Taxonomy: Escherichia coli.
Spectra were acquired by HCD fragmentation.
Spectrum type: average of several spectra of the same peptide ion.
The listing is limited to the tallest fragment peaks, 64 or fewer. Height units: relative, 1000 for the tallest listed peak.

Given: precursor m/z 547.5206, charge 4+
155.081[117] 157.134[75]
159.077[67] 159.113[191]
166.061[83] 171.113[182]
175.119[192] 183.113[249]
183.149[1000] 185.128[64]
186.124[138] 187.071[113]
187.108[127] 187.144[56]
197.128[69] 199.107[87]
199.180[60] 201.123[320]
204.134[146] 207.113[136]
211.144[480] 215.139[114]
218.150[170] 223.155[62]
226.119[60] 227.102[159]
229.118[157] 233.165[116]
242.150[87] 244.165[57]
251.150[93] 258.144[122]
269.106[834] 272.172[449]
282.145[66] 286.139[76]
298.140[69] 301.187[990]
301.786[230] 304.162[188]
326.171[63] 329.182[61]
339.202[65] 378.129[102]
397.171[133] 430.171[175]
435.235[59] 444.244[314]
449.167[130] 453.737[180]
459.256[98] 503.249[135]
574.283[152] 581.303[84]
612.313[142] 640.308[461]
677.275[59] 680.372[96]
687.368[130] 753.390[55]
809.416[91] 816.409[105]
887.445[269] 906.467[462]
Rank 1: EVADFDISVAAYPEVHPEAK
Chance of being right: 90%
Other candidates: none in contention
Modified residues: none; Formula: C99H147N23O33; Bond coverage: 8 of 19; Protein match: 5,10-methylenetetrahydrofolate reductase (metF, P0AEZ1); Organism: Escherichia coli; Order not fixed by the main ion series: E1-V2, A3-D6, I7-Y12, P17-E18, A19-K20
Peaks accounted for:
mz,ion
201.123,a2
218.150,y2
229.118,b2
282.145,b3-H2O
329.182,y3-H2O
397.171,b4-H2O
444.244,y4
453.737,y8++
581.303,y5
677.275,b6
680.372,y6
809.416,y7
906.467,y8